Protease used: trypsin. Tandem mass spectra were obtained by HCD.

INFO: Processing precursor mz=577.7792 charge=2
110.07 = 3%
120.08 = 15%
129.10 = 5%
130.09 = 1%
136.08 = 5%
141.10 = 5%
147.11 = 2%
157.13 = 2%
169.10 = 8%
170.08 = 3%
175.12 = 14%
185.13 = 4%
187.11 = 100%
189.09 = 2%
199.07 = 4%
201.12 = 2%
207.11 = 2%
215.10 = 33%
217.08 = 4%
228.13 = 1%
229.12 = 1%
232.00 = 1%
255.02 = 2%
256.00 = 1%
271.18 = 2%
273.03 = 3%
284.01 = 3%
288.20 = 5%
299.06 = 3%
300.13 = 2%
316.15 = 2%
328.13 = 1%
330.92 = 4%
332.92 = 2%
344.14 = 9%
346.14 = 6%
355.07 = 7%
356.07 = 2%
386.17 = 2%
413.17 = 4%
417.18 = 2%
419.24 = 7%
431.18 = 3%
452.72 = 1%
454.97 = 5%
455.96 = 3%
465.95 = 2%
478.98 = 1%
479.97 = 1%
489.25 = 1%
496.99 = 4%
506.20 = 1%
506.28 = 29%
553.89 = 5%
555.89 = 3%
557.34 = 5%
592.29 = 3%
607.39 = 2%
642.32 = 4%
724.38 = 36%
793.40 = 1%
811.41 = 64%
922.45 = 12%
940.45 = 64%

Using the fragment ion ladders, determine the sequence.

The precursor ion (m/z 577.7792, charge 2+) has a neutral mass of 1153.544 Da.

y ladder, read from the C-terminal end, beginning with water plus a proton (19.018):
y1 175.12: +156.10 = R
y2 288.20: +113.08 = L/I
y3 419.24: +131.04 = M
y4 506.28: +87.04 = S
y6 724.38: +218.10 = a gap that could be A + F
y7 811.41: +87.03 = S
y8 940.45: +129.04 = E
What is left from the last y ion to MH+: 214.10 = a gap that could be D + V

b ladder as read from the N-terminus, with a proton (1.007) as the base:
b2 215.10: +214.09 = a gap that could be D + V
b3 344.14: +129.04 = E
b4 431.18: +87.04 = S

Together the steps give [gap 214.09]ES[gap 218.10]SMLR, with each open stretch written as its mass. I and L are not distinguished.

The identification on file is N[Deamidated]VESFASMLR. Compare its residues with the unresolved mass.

The gap of 214.09 is N[Deamidated]V, calculated 214.095.
The gap of 218.10 is FA, calculated 218.106.
Total: 1153.544 Da calculated, 1153.544 Da from the precursor.

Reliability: confident, 99%
Fragment matches: 120.08: imm F; 175.12: y1; 187.11: a2; 189.09: ES-28 internal; 199.07: ES-18 internal; 201.12: VE-28 internal; 215.10: b2; 217.08: ES internal; 229.12: VE internal; 271.18: y2-17; 288.20: y2; 316.15: a3; 344.14: b3; 413.17: b4-18; 419.24: y3; 431.18: b4; 489.25: y4-17; 506.28: y4; 724.38: y6; 793.40: y7-18; 811.41: y7; 922.45: y8-18; 940.45: y8